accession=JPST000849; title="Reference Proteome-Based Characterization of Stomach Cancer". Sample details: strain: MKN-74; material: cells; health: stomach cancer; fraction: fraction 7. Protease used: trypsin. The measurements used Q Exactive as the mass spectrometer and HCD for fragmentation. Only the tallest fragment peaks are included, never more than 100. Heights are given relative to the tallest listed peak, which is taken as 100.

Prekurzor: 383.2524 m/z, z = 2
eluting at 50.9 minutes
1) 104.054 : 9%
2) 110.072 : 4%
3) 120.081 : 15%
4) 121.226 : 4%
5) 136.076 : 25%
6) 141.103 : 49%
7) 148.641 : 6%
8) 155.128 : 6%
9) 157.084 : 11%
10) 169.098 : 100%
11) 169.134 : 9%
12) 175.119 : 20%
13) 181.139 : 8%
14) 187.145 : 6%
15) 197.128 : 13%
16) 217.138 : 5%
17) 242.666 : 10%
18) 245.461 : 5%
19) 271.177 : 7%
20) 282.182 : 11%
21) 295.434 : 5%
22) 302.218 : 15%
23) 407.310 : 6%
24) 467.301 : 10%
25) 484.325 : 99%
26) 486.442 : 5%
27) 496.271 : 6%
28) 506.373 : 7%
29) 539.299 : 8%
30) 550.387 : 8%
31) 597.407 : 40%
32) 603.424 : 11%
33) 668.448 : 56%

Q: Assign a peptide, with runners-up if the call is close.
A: PALPVIR, high

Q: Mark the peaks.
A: b2 = 169.10, y4 = 484.33, y6 = 668.45, a2 = 141.10, y5 = 597.41, y1 = 175.12, internal PV = 197.13, b3 = 282.18, y4++ = 242.67, y4-NH3 = 467.30, internal PV-CO = 169.13, y2-NH3 = 271.18

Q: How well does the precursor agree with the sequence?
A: -0.8 ppm, based on a calculated m/z of 383.2527.

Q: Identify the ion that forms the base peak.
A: The ion at m/z 169.098 is b2, corresponding to the first 2 residues (PA), charge 1+.